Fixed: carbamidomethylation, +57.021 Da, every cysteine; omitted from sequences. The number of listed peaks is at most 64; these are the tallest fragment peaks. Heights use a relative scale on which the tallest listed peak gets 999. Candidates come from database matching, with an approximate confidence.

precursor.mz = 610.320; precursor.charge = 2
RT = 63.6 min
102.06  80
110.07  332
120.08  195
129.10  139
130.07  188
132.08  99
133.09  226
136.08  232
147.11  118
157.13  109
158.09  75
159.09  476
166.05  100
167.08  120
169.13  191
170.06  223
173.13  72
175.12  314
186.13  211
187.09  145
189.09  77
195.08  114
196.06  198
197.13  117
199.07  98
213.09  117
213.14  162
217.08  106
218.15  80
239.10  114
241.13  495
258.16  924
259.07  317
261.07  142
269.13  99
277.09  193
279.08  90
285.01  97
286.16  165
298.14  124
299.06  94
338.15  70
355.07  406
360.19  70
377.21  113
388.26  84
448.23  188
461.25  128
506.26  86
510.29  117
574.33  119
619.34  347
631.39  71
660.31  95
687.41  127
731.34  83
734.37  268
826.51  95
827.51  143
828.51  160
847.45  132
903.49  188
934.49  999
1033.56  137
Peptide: WVSIDIETTR, probability 0.99
PTMs: none; Formula: C54H86N14O18; Monoisotopic mass: 1218.6245 Da; Share of listed intensity explained: 35%; Bond coverage: 8 of 9; Residues the ladder does not order: none
Fragment matches: 102.06 immonium E; 158.09 y1-NH3; 159.09 immonium W; 175.12 y1; 258.16 a2; 286.16 b2; 377.21 y3; 506.26 y4; 619.34 y5; 734.37 y6; 847.45 y7; 934.49 y8; 1033.56 y9

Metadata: Cleavage enzyme: trypsin. Instrument = Q Exactive HF; fragmentation = HCD.